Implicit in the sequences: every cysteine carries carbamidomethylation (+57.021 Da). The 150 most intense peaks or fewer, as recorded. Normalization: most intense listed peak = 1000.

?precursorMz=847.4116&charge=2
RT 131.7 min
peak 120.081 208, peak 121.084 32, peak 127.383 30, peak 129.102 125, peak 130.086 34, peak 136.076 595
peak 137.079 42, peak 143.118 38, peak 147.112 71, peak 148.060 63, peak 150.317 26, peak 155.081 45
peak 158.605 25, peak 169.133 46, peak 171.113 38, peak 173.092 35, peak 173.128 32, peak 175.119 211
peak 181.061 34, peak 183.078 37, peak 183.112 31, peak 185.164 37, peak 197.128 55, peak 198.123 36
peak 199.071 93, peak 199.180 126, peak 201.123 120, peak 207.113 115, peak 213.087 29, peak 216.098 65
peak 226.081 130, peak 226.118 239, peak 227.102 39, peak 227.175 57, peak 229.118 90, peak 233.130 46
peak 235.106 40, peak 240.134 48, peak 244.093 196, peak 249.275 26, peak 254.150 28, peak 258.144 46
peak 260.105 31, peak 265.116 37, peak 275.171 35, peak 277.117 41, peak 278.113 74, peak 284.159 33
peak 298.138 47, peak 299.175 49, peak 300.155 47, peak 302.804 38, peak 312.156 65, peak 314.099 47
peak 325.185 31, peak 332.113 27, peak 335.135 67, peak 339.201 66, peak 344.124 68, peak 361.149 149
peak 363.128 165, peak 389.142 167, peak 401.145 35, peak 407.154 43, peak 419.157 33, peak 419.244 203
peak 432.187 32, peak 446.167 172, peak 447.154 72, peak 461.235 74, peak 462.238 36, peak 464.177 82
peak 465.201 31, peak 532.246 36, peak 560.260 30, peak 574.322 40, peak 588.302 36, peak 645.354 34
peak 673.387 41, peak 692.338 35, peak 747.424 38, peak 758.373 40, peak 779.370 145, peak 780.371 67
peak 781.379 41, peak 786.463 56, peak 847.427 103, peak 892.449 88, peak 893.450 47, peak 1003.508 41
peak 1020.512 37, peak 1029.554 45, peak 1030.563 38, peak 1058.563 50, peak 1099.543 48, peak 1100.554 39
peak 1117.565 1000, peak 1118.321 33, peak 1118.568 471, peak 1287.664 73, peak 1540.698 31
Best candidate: ENYGIPQISTGDMLR
Est. probability: 99%
Also possible: n/a
Modifications: none
Calculated monoisotopic mass: 1692.8141 Da
Mass error: -3.2 ppm
Backbone bonds with an ion: 10 of 14
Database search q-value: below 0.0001
Organism: Proteus mirabilis
Neutral mass: 1692.809 Da
Order not shown by the fragments: E1-N2, T10-D12, M13-L14
Peak assignments: imm(Y) 136.076 | imm(Y) iso1 137.079 | int. GI-CO 143.118 | int. GI 171.113 | int. IS-CO 173.128 | y1+ 175.119 | int. IS-H2O 183.112 | int. PQ-CO 198.123 | int. IS 201.123 | a2+ 216.098 | b2-H2O+ 226.081 | int. PQ 226.118 | b2+ 244.093 | int. NY 278.113 | int. NYG 335.135 | int. IPQ 339.201 | b3-H2O+ 389.142 | b3+ 407.154 | y3+ 419.244 | b4-H2O+ 446.167 | b4-NH3+ 447.154 | b4+ 464.177 | y6+ 692.338 | y7+ 779.370 | y7+ iso1 780.371 | y7+ iso2 781.379 | y8+ 892.449 | y8+ iso1 893.450 | y9+ 1020.512 | y10+ 1117.565 | y10+ iso1 1118.568 | y12+ 1287.664

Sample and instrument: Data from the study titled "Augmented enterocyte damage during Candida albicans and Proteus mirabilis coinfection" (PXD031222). Species in the dataset: Candida albicans and Proteus mirabilis HI4320. Sample details: strain: HI4320; medium: KBM cell culture medium; treatment: none (unconditioned medium); time: 5 h. Cleaved with trypsin. The experiment used Q Exactive HF as its mass spectrometer.